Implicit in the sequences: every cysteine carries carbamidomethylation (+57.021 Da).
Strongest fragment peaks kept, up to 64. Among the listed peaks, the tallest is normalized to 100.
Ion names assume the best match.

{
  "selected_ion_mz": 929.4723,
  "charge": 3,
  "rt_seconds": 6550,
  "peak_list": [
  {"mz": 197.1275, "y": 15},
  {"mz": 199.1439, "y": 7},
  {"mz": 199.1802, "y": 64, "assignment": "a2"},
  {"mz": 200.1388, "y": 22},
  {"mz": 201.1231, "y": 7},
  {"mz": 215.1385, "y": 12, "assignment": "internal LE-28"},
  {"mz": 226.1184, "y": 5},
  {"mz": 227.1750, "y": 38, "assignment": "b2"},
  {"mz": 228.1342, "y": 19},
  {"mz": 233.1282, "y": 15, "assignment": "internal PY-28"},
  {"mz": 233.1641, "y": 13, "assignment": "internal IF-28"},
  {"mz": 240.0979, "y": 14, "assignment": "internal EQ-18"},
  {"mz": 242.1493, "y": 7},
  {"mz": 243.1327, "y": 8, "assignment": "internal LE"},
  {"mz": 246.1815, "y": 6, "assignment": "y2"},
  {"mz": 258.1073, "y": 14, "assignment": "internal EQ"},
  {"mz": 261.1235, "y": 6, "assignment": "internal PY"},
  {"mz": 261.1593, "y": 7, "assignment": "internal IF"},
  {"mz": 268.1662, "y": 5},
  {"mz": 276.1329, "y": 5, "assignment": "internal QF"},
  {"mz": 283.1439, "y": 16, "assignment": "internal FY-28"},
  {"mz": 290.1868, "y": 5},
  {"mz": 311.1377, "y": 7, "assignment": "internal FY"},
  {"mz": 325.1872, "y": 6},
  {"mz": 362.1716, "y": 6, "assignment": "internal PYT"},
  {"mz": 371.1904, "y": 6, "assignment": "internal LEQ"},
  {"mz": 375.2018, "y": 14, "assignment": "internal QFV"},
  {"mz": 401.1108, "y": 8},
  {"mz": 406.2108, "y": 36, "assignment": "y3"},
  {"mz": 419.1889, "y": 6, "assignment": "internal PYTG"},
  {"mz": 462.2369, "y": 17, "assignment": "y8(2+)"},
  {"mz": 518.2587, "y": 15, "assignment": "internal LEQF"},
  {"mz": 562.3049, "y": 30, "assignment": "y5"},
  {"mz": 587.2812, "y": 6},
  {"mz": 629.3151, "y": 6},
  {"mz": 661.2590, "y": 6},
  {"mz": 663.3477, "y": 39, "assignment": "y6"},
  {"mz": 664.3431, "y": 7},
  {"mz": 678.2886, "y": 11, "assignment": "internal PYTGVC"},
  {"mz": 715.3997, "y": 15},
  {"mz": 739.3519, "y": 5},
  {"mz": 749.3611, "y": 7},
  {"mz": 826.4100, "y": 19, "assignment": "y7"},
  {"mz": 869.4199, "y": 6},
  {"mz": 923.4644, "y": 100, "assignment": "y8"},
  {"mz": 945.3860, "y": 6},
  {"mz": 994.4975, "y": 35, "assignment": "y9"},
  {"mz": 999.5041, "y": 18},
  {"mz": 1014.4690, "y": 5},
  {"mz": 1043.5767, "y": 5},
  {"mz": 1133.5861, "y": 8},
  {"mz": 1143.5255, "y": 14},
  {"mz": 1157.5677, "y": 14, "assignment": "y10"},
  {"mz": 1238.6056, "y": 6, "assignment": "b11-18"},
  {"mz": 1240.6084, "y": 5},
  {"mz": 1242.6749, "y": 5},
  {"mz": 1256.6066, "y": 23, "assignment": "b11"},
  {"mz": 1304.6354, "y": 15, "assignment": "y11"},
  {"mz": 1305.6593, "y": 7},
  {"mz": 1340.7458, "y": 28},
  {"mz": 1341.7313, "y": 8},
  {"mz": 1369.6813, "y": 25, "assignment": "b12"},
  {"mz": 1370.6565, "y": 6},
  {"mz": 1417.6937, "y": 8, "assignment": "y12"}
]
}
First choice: LLEQFVCAHTGIIFYAPYTGVCVK
P(correct): 99%
PTMs: only the fixed ones
Monoisotopic mass: 2785.3972 Da
Bonds covered: 12 of 23
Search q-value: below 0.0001
From protein: Small ribosomal subunit protein mS40 (MRPS18B, Q9Y676)
Protein positions: 122-145
Observed mass: 2785.395 Da

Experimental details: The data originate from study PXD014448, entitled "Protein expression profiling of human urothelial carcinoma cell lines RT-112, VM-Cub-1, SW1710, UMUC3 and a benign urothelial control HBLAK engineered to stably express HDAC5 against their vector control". Sample species: Homo sapiens. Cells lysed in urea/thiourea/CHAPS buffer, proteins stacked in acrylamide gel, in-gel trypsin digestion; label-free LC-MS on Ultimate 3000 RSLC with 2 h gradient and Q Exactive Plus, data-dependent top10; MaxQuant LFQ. Protease: trypsin. For these spectra the fragmentation method was HCD.